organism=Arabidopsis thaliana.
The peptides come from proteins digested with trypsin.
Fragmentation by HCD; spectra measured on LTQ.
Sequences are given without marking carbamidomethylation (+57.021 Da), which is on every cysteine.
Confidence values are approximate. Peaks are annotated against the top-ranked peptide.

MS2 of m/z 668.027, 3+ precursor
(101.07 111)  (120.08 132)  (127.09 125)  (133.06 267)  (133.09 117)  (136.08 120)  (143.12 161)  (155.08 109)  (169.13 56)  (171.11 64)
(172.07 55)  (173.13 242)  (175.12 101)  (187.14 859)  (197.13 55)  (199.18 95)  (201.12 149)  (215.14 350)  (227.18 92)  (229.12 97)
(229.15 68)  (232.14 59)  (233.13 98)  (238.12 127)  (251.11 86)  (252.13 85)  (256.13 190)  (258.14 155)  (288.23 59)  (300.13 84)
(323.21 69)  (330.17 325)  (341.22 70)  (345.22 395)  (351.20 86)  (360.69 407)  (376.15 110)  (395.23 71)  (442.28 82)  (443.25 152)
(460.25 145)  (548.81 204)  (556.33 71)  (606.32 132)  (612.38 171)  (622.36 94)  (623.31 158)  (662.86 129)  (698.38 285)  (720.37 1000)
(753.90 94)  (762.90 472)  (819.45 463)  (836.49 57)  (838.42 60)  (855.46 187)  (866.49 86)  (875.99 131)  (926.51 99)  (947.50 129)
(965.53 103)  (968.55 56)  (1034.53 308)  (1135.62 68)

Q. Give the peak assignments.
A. y_6 (720.37), a_2 (187.14), y_6++ (360.69), y_3 (345.22), b_2 (215.14), b_3 (330.17), y_10 (1034.53), IS-CO internal (173.13), b_8 (855.46), IG-CO internal (143.12), y_5 (623.31), ISG internal (258.14), b_4 (443.25), IS internal (201.12), y_4 (460.25), y_9 (947.50), imm(Y) (136.08), imm(Q) (101.07), PYD internal (376.15), y_1 (175.12), LD internal (229.12), LI-CO internal (199.18), LI internal (227.18), b_5 (556.33), IG internal (171.11), b_8-NH3 (838.42), y_2 (232.14), b_2-H2O (197.13), GN internal (172.07)

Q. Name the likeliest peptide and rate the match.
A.
- TLDLIGNQISGGIPYDIGR (0.99)

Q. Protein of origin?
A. Leucine-rich repeat-containing N-terminal plant-type domain-containing protein (AN1_LOCUS13511, A0A654F948), residues 131 to 149; it is shared, with other genes numbering 2.